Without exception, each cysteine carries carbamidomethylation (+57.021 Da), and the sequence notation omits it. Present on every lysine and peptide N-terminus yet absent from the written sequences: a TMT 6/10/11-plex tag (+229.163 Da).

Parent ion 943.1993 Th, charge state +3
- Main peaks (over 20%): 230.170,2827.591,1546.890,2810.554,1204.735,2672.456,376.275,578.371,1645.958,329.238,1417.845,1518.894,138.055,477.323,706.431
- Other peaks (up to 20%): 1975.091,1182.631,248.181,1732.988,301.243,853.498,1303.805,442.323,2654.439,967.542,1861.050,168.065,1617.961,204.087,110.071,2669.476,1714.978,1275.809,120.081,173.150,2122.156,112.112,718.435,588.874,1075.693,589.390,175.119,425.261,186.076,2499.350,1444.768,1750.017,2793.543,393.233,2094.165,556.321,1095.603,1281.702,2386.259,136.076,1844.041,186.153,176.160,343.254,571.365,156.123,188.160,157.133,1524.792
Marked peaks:
230.170	tag ion
2827.591	p
1546.890	b9
1204.735	b6
376.275	y1
578.371	y3
1645.958	b10
329.238	b1
1417.845	b8
1518.894	a9
477.323	y2
706.431	y4
1975.091	b13
1182.631	y8
1732.988	b11
301.243	a1
853.498	y5
1303.805	b7
442.323	b2
967.542	y6
1861.050	b12
1617.961	a10
1714.978	b11-H2O
1275.809	a7
120.081	imm(F)
2122.156	b14
718.435	b4
1075.693	b5
589.390	b3
2499.350	y17
2094.165	a14
1095.603	y7
1281.702	y9
2386.259	y16
1524.792	y11
Sequence: VLFEKEVNEVSQNFQTTK (prob. 0.99)
Mods: only the fixed ones
Molecular formula: C119[13C]12H210N27[15N]3O38
Theoretical neutral mass: 2826.5736 Da
Precursor error: +0.9 ppm
Explained intensity: 74%
Cleavages seen: 17 of 17
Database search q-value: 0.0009
Neutral mass: 2826.576 Da
Residues the ladder does not order: none

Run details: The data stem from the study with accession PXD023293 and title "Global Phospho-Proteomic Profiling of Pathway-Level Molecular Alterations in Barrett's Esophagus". This one is from Homo sapiens. Conditions of this sample: material: esophageal biopsy; multiplexed: Barrett's esophagus, paired adjacent normal and non-Barrett's control biopsies. Proteolytic enzyme: trypsin. The peptides were measured on Q Exactive HF-X. Charge deconvolution was applied to those fragments whose charge was readable.